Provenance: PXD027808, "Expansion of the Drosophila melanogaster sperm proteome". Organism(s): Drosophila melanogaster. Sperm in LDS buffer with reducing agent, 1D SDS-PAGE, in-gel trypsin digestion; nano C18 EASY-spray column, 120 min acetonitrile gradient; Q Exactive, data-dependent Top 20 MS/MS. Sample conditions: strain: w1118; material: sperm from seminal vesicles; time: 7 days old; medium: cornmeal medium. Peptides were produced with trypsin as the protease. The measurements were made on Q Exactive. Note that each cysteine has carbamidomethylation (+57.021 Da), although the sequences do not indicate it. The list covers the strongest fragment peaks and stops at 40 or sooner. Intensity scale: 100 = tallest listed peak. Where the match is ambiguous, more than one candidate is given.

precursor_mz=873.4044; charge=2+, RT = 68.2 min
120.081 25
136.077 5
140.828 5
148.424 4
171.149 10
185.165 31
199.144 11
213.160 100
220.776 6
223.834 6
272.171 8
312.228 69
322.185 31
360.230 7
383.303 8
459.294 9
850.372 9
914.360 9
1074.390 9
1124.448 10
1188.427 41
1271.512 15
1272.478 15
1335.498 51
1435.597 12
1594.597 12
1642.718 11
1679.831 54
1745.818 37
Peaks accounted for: 322.19 -> y2 +FR | 914.36 -> y7 | 1074.39 -> y8 +C | 1188.43 -> y9 +N | 1335.50 -> y10 +F | 213.16 -> b2 +LV | 312.23 -> b3 +V | 185.17 -> a2 | 171.15 -> int. VV-CO | 199.14 -> int. VV | 120.08 -> F immonium
Peptide matches:
#1 LVVVFNCSDQM[Oxidation]DFR: 0.99
Mods: oxidation on M11 | Calculated monoisotopic mass: 1744.7913 Da | Explained intensity: 62% | Backbone bonds with an ion: 7 of 13 | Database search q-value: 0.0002 | Neutral mass: 1744.794 Da | Order not shown by the fragments: L1-V2, S8-D12, F13-R14